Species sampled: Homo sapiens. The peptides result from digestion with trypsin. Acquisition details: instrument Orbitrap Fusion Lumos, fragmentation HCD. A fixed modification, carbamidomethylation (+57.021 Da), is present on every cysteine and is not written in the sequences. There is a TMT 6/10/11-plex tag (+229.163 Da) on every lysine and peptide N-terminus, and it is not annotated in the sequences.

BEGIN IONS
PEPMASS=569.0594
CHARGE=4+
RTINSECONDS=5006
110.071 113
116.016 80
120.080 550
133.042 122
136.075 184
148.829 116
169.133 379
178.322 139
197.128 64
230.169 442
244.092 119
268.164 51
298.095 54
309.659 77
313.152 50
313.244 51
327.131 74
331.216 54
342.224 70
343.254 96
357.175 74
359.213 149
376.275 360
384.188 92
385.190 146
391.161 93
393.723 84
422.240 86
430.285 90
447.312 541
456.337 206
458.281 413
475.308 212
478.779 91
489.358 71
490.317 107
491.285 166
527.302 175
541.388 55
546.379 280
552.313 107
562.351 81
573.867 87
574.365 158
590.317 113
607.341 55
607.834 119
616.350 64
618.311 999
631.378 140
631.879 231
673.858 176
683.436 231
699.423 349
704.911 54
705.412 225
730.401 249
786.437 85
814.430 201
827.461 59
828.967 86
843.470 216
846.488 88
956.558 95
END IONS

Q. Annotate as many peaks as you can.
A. 110.071 imm(H), 120.080 imm(F), 133.042 imm(C(cam)), 169.133 int PV-CO, 197.128 int PV, 230.169 whole tag, 244.092 int DQ, 298.095 int CH, 331.216 a1, 342.224 y4(2+), 357.175 int LDQ, 359.213 b1, 376.275 y1, 391.161 int DQF, 422.240 y5(2+), 430.285 a2, 447.312 y2, 458.281 b2, 478.779 y6(2+), 546.379 y3, 552.313 y7(2+), 590.317 a3, 607.834 y8-NH3(2+), 616.350 y8(2+), 618.311 b3, 673.858 y9(2+), 683.436 y4, 730.401 y10(2+), 786.437 a5, 814.430 b5, 843.470 y5, 956.558 y6

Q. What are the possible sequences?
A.
* EVCPVLDQFLCHVAK [very high]

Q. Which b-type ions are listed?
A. b1, b2, b3 and b5.

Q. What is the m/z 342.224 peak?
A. For m/z 342.224, the assignment is y4(2+): the last 4 residues (HVAK), charge 2+.

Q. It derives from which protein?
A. Serine/threonine-protein phosphatase 4 regulatory subunit 2 (PPP4R2, Q9NY27), residues 20 to 34.

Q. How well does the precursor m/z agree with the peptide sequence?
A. Computed m/z 569.0601, giving -1.3 ppm error.